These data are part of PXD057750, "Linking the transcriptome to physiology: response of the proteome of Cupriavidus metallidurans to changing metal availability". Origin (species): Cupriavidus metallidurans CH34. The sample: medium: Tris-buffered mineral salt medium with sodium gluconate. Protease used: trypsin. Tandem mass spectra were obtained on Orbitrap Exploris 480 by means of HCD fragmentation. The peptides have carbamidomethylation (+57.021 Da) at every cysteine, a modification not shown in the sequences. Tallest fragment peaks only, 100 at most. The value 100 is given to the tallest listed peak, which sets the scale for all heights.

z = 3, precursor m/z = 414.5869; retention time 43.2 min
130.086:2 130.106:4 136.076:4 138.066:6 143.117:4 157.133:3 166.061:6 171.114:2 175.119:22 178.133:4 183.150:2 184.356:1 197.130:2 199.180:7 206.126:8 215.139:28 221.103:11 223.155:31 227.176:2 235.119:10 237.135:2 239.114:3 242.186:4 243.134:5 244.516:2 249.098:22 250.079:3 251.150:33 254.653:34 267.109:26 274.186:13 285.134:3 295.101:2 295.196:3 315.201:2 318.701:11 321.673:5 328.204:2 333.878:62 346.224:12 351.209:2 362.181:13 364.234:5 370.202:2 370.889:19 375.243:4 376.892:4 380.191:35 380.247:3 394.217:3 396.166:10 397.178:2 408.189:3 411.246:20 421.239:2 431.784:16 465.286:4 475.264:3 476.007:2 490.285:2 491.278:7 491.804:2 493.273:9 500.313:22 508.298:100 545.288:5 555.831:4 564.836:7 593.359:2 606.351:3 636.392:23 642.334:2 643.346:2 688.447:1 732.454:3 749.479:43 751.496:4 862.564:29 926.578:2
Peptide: IEHLLKPHVR (99%)
Intensity explained: 82%; Observed mass: 1240.739 Da; Cleavage: one end was not made by the enzyme; Order not shown by the fragments: none
Annotation:
175.119,y1
199.180,internal LL-CO
206.126,y3^2+
215.139,a2
223.155,internal HL-CO
227.176,internal LL
235.119,internal PH
237.135,internal HV
239.114,internal EH-CO
242.186,internal LK
243.134,b2
249.098,internal EH-H2O
251.150,internal HL
254.653,y4^2+
267.109,internal EH
274.186,y2
318.701,y5^2+
333.878,y8^3+
362.181,b3-H2O
364.234,internal HLL
375.243,y6^2+
376.892,y9^3+
380.191,b3
394.217,y3-NH3
411.246,y3
431.784,y7^2+
475.264,b4-H2O
490.285,y4-H2O
491.278,y4-NH3
491.804,y8-NH3^2+
493.273,b4
500.313,y8^2+
508.298,y4
555.831,y9-H2O^2+
564.836,y9^2+
636.392,y5
732.454,y6-NH3
749.479,y6
862.564,y7